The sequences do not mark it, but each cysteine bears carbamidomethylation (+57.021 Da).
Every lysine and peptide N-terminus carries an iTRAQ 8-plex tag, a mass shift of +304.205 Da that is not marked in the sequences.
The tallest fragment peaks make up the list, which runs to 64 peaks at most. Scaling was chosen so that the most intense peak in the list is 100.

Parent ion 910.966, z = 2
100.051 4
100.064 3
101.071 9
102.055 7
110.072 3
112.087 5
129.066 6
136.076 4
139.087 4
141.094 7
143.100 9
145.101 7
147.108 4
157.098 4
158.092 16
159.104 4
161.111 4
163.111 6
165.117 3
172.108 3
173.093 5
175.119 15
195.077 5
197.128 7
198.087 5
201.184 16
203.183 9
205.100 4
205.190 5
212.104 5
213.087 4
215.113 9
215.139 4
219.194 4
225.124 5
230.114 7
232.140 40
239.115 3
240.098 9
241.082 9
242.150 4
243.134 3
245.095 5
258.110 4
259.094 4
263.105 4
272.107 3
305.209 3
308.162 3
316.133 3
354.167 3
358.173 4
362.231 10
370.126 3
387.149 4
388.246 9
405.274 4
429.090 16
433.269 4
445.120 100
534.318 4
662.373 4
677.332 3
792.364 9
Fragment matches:
- 101.071: immonium Q
- 102.055: immonium E
- 112.087: immonium R-NH3
- 158.092: y1-NH3
- 175.119: y1
- 215.113: y2-NH3
- 232.140: y2
- 305.209: whole tag
- 534.318: b2
- 662.373: b3
Best candidate: TQQIQEELEADGR, 0.90
Modifications: only the fixed ones
Elemental formula: C68[13C]7H125N22[15N]O29
Explained intensity: 23%
Observed mass: 1819.917 Da
Order taken from the database: T1-Q2, I4-D11

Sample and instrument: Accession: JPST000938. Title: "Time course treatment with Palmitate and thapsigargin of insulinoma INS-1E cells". In terms of species, the sample is from Rattus rattus. Sample conditions: material: INS-1E insulinoma cells; strain: INS-1E. Enzyme used for proteolysis: trypsin. Instrument: LTQ Orbitrap Velos (fragmentation by HCD).